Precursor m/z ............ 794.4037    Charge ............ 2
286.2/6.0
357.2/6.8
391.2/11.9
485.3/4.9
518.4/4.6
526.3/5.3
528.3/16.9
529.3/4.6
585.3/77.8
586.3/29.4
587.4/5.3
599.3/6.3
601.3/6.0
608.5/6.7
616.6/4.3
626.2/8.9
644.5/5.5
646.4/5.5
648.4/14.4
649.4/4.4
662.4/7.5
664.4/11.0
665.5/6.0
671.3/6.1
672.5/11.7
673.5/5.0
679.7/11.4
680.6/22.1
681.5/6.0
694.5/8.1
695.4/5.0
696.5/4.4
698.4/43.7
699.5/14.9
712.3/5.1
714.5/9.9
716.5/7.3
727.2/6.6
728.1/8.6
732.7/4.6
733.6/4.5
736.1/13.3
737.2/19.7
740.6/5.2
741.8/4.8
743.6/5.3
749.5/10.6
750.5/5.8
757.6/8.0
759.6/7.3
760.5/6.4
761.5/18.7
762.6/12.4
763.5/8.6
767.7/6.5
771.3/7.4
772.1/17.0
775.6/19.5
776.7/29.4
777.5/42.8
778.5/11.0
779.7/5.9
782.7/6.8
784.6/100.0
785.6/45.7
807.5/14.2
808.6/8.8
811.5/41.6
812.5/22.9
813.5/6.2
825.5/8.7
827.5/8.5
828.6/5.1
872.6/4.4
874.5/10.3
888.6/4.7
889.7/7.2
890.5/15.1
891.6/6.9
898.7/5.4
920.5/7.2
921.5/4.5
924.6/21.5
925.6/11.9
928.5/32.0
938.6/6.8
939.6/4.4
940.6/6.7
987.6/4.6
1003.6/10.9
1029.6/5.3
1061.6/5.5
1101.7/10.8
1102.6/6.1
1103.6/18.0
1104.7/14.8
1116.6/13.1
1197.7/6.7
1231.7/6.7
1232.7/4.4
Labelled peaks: nothing assigned
Best hit: unknown
Neutral mass: 1586.793 Da

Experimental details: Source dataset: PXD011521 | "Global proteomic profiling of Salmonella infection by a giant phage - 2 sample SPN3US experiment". The protease used was trypsin. Which instrument? LTQ Orbitrap Velos. Fragment masses are of low resolution, good to about 0.5 m/z.